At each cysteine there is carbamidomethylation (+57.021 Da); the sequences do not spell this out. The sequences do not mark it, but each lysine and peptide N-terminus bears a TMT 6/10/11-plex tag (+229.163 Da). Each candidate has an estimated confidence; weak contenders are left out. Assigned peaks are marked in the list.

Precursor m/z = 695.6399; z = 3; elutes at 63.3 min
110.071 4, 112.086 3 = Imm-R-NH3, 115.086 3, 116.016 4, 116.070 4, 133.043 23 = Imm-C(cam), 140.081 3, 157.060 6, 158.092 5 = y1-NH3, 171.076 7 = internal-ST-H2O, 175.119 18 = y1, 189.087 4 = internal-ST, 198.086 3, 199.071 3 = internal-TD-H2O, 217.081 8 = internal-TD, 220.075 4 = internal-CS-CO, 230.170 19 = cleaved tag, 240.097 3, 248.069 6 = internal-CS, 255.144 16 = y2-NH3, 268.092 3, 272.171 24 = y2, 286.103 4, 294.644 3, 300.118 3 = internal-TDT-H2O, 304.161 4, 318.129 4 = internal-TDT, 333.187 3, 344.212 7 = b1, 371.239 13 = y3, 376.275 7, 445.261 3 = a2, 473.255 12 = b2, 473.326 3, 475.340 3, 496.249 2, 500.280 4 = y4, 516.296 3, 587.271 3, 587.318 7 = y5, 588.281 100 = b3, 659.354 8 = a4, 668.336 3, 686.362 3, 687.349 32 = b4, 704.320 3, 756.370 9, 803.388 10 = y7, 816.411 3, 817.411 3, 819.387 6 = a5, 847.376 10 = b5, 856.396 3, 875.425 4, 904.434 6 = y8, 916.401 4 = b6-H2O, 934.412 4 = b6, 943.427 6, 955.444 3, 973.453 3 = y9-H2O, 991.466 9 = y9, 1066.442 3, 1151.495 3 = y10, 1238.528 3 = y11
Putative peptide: NEDVCSCSTDTSEVPR (confident, 99%)
Modified residues: only the fixed ones | Formula: C78[13C]4H134N23[15N]O35S2 | Monoisotopic mass: 2083.8989 Da | Explained intensity: 78% | Bond coverage: 14 of 15 | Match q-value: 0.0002 | Precursor neutral mass: 2083.898 Da | Order taken from the database: D10-T11

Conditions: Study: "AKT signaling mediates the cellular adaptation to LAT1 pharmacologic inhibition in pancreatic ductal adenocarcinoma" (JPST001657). Source species: Homo sapiens. Experimental condition: strain: MIA PaCa-2; material: cells. Protein digestion was performed with trypsin. Mass spectrometer used: Q Exactive.